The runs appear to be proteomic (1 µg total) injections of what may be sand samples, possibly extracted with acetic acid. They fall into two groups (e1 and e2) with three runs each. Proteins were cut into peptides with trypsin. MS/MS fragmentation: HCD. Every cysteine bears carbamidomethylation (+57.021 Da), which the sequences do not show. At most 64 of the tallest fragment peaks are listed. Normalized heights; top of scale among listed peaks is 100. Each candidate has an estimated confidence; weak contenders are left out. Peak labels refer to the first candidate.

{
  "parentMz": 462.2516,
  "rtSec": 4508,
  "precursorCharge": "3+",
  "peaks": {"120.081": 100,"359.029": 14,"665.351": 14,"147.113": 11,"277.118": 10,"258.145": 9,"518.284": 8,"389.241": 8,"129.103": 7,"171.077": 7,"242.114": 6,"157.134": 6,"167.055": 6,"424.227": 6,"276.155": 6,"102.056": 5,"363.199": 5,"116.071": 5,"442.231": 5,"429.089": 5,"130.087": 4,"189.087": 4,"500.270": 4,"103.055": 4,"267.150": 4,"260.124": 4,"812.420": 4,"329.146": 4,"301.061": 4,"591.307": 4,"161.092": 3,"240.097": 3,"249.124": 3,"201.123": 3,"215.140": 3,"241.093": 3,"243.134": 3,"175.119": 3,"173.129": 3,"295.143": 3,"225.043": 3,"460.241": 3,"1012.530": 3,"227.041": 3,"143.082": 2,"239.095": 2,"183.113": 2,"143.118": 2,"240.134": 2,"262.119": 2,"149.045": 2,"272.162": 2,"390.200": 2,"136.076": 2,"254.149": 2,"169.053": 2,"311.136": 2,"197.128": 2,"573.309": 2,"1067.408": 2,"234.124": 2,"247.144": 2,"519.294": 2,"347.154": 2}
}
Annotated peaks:
* 147.113 = y1 +K
* 276.155 = y2 +E
* 389.241 = y3 +L
* 518.284 = y4 +E
* 665.351 = y5 +F
* 812.420 = y6 +F
* 1012.530 = y8 +SL
* 189.087 = b2 +ST
* 260.124 = b3 +A
* 460.241 = b5 +IS
* 129.103 = y1-H2O
* 130.087 = y1-NH3
* 258.145 = y2-H2O
* 500.270 = y4-H2O
* 171.077 = b2-H2O
* 242.114 = b3-H2O
* 442.231 = b5-H2O
* 161.092 = a2
* 173.129 = internal-IS-CO
* 183.113 = internal-IS-H2O
* 201.123 = internal-IS
* 215.140 = internal-EL-CO
* 243.134 = internal-EL
* 249.124 = internal-FE-CO
* 254.149 = internal-AIS-H2O
* 267.150 = internal-FF-CO
* 272.162 = internal-AIS
* 277.118 = internal-FE
* 295.143 = internal-FF
* 390.200 = internal-FEL
* 102.056 = immonium E
* 120.081 = immonium F
Ranking:
#1 STAISLFFELEK: almost certain
Mods: none | Cleavages seen: 10 of 11 | Neutral mass: 1383.733 Da | Residues the ladder does not order: S1-T2